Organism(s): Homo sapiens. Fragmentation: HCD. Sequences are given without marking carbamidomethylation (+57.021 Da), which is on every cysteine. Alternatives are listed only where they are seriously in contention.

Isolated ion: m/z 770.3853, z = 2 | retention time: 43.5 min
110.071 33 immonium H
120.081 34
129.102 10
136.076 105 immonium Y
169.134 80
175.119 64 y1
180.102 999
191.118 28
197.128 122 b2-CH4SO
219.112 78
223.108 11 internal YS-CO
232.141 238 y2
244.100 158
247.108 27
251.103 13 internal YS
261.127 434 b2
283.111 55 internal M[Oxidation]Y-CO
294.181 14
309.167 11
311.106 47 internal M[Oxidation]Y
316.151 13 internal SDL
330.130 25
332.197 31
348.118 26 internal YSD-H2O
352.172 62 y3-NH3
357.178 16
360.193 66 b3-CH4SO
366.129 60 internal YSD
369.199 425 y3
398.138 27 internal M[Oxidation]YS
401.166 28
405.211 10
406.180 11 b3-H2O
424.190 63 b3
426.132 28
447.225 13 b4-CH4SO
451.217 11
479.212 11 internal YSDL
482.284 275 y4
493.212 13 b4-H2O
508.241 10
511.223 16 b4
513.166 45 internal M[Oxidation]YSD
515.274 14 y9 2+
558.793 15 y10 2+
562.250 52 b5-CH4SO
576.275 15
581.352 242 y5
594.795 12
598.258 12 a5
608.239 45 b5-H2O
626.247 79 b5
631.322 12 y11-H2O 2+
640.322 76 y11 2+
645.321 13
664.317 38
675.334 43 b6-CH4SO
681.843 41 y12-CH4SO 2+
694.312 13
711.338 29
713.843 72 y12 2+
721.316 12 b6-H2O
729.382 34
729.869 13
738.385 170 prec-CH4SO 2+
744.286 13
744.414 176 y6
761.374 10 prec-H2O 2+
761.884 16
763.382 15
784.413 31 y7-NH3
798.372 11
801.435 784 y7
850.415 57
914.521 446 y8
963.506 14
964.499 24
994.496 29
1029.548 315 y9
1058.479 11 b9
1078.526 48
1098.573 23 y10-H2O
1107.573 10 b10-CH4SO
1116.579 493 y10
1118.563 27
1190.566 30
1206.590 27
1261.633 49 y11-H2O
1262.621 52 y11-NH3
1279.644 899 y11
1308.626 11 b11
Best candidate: LM[Oxidation]YSDLGYVIHGR
Certainty: secure
Modified residues: oxidation on M2 | Elemental formula: C69H106N18O20S | Monoisotopic mass: 1538.7551 Da | Error: +0.6 ppm | Explained intensity: 76% | Bonds covered: 12 of 12 | Species: Homo sapiens | Neutral mass: 1538.756 Da | Residues the ladder does not order: none